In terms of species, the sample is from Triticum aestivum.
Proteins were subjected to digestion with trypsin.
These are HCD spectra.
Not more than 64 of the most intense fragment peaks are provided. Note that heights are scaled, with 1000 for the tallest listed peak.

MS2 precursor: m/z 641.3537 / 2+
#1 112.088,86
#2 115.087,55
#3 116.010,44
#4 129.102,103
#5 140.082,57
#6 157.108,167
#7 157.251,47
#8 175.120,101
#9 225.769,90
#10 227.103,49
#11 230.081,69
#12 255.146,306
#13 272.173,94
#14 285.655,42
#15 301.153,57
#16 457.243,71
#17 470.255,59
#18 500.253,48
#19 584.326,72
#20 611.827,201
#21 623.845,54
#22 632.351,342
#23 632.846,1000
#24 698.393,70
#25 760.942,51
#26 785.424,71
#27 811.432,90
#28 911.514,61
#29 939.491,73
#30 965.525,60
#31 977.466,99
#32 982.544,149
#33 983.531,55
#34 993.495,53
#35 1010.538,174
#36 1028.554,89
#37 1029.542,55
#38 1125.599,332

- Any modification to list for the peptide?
  No modification to report.

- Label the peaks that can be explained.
  parent-NH3^2 (632.846); parent-H2O^2 (632.351); y11 (1125.599); y2-NH3 (255.146); b10 (1010.538); y1-H2O (157.108); a10 (982.544); y1 (175.120); y2 (272.173); b8 (811.432); y10 (1028.554); imm(R-NH3) (112.088); b9 (939.491); b6 (584.326); y7 (785.424); y6 (698.393); b9^2 (470.255); b10-NH3 (993.495)

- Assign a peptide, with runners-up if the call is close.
  RPGSVSLNQAPR - 0.99

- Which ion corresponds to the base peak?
  m/z 632.846 is due to parent-NH3^2, that is, the whole peptide after loss of ammonia.

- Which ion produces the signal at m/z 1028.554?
  You are looking at y10 at m/z 1028.554, which corresponds to the last 10 residues (GSVSLNQAPR), charge 1+.

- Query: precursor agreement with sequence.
  Since the calculated m/z is 641.3547, the error works out to -1.6 ppm.

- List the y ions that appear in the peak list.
  y1, y2, y6, y7, y10 and y11.